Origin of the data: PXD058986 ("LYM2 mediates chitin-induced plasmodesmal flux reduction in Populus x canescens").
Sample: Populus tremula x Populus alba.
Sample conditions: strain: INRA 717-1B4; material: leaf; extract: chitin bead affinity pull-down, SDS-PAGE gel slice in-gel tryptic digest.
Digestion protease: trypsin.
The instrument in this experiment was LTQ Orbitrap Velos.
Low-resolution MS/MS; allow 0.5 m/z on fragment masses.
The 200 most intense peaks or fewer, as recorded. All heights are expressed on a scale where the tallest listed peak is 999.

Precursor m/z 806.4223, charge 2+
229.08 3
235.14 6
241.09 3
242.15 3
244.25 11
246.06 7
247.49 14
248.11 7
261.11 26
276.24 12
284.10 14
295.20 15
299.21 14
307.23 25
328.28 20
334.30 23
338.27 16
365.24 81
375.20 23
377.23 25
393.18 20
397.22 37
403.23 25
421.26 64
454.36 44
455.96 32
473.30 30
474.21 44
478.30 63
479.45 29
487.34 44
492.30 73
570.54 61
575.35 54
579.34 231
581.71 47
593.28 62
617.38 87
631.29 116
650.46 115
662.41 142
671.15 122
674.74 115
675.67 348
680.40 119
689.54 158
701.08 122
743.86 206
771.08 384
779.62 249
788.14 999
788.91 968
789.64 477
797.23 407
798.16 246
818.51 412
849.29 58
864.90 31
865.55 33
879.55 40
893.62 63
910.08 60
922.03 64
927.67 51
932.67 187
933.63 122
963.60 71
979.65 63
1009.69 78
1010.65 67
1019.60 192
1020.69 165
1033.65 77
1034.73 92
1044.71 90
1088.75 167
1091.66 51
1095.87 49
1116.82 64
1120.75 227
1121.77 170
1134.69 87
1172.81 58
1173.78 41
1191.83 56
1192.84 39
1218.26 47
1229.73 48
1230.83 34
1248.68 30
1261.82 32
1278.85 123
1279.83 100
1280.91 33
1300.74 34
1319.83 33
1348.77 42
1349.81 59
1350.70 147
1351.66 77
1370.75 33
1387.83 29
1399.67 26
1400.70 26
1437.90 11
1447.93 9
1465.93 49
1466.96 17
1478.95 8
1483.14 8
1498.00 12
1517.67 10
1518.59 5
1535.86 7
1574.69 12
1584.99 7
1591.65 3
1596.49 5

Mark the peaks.
365.24: y3
478.30: y4
579.34: y5
650.46: y6
818.51: y8
932.67: y9
1019.60: y10
1120.75: y11
1191.83: y12
1278.85: y13
689.54: y14 2+
771.08: y15 2+
334.30: b3
421.26: b4
492.30: b5
593.28: b6
680.40: b7
1033.65: b11
1134.69: b12
1465.93: b15
1261.82: y13-NH3
403.23: b4-H2O
474.21: b5-H2O
575.35: b6-H2O
662.41: b7-H2O
1229.73: b13-H2O
1300.74: b14-H2O
797.23: precursor-H2O 2+
933.63: y9 M+1
1121.77: y11 M+1
1192.84: y12 M+1
1230.83: b13-H2O M+1
1279.83: y13 M+1
1466.96: b15 M+1

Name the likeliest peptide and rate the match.
AYVSATSNPAATIAFK (0.99)

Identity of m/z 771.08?
What appears at m/z 771.08 is y15 2+, namely the last 15 residues (YVSATSNPAATIAFK), charge 2+.

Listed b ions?
b3, b4, b5, b6, b7, b11, b12 and b15.

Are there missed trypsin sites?
Zero.

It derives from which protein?
Uncharacterized protein (D5086_009121, A0ACC4CHN1), residues 466 to 481.